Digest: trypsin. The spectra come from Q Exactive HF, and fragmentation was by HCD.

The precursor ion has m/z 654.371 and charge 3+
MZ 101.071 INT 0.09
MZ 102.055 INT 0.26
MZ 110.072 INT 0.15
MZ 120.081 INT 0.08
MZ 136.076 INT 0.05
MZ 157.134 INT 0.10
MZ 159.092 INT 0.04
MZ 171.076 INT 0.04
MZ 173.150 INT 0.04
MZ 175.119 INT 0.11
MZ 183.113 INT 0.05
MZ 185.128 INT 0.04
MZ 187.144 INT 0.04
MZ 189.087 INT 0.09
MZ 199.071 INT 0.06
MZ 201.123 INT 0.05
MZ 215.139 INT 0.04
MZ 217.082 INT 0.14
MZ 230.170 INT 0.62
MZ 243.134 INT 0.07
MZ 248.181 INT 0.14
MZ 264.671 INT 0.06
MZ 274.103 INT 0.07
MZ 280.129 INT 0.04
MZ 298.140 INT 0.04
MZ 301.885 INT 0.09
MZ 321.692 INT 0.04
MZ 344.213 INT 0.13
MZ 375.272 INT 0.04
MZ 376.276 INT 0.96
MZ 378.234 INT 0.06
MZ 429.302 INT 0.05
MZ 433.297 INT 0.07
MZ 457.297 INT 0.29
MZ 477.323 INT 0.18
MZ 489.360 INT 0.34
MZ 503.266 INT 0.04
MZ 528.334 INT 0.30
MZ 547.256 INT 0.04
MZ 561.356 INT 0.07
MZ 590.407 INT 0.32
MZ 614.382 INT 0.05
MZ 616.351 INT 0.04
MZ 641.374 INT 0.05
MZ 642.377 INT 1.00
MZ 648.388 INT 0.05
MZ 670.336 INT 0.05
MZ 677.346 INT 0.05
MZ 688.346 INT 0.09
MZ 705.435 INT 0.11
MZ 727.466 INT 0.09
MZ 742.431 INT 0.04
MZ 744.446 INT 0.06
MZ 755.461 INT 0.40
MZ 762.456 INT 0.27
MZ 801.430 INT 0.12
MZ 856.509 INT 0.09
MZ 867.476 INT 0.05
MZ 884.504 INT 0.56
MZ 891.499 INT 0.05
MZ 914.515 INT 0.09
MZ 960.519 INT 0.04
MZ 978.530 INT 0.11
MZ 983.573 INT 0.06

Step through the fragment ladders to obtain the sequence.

Precursor m/z = 654.371, charge = 3+, neutral mass = 1960.091 Da.

y fragments, read from the C-terminus, starting with one water and one proton (19.018):
y1 376.276: +357.258 = K(+229.16)
y2 489.360: +113.084 = L/I
y3 590.407: +101.047 = T
y4 705.435: +115.028 = D
y5 762.456: +57.021 = G
y6 891.499: +129.043 = E
y7 978.530: +87.031 = S
Intact peptide (MH+) less the final y ion: 982.57 = an unassigned stretch

b ions read from the N-terminal end; the starting point is a proton (1.007):
b1 344.213: +343.206 = N with the terminal +229.16
b2 457.297: +113.084 = L/I
b3 528.334: +71.037 = A
b4 642.377: +114.043 = N
b5 755.461: +113.084 = L/I
b6 884.504: +129.043 = E
b7 983.573: +99.069 = V

The spectrum matches [TMT6plex]-NLANLEVSEGDTIK[TMT6plex], whose calculated mass is 1960.088 Da. The steps do not tell L from I, so the letters chosen there are not shown by the ladders.

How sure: confident
Annotation: 102.06 -> imm E; 157.13 -> int LA-CO; 185.13 -> int LA; 187.14 -> int TI-CO; 189.09 -> int SE-CO; 199.07 -> int SE-H2O; 215.14 -> int TI; 217.08 -> int SE; 230.17 -> tag ion; 243.13 -> int LE; 274.10 -> int SEG; 344.21 -> b1; 376.28 -> y1; 429.30 -> a2; 457.30 -> b2; 489.36 -> y2; 528.33 -> b3; 590.41 -> y3; 614.38 -> a4; 642.38 -> b4; 705.44 -> y4; 727.47 -> a5; 744.45 -> y5-H2O; 755.46 -> b5; 762.46 -> y5; 856.51 -> a6; 867.48 -> b6-NH3; 884.50 -> b6; 891.50 -> y6; 960.52 -> y7-H2O; 978.53 -> y7; 983.57 -> b7